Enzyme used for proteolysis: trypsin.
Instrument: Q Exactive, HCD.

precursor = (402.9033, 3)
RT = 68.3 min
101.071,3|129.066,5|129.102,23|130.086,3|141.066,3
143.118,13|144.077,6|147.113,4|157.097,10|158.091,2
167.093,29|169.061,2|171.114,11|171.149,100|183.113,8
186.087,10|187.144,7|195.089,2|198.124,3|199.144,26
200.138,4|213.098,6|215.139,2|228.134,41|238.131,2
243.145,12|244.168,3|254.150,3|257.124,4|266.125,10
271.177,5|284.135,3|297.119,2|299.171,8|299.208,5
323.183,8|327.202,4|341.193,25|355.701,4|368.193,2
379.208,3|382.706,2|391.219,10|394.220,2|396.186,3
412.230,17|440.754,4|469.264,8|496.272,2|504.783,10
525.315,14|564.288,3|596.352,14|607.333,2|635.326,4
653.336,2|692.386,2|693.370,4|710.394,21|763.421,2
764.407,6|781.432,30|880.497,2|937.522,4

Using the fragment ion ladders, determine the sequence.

Converting the precursor at m/z 402.9033 (3+) to neutral mass gives 1205.688 Da.

Beginning at water plus a proton (19.018), read the y ions from the C-terminus:
y1 147.113: +128.095 = K
y2 341.193: +194.080 = H(+57.02)
y3 412.230: +71.037 = A
y4 525.315: +113.085 = L/I
y5 596.352: +71.037 = A
y6 710.394: +114.042 = N
y7 781.432: +71.038 = A
y8 880.497: +99.065 = V
y9 937.522: +57.025 = G
Mass difference, last y ion to MH+: 269.17 = a gap, perhaps L/I + R

b-ion series, N-terminus onward, starting at 1.007 (a proton):
b2 199.144: +198.137 = maybe V + V
b ion 327.202: +128.058 = a gap, perhaps Q, or A + G

Joining the ladders at b 199.144 and y 937.522: 71.04 = A

These steps get as far as [198.137]AGVANALAH(+57.02)K, leaving the gaps open. I and L are not distinguished.

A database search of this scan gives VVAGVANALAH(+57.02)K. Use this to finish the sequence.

198.137: VV, 198.137 by calculation
The whole peptide comes to 1205.688 Da, against 1205.688 measured.

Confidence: 90%
What each peak is: 101.071 = int AG-CO | 129.066 = int AG | 129.102 = y1-H2O | 130.086 = y1-NH3 | 143.118 = int VA-CO | 147.113 = y1 | 157.097 = int GV | 158.091 = int AN-CO | 171.114 = int VA | 171.149 = a2 | 186.087 = int AN | 199.144 = b2 | 228.134 = int VAG | 238.131 = int AH(+57.02)-CO | 257.124 = int ANA | 266.125 = int AH(+57.02) | 299.171 = int NAL | 299.208 = a4 | 323.183 = y2-H2O | 327.202 = b4 | 341.193 = y2 | 355.701 = y6 2+ | 379.208 = int LAH(+57.02) | 382.706 = y7-NH3 2+ | 391.219 = y7 2+ | 394.220 = y3-H2O | 412.230 = y3 | 440.754 = y8 2+ | 469.264 = y9 2+ | 496.272 = y10-NH3 2+ | 504.783 = y10 2+ | 525.315 = y4 | 596.352 = y5 | 693.370 = y6-NH3 | 710.394 = y6 | 764.407 = y7-NH3 | 781.432 = y7 | 880.497 = y8 | 937.522 = y9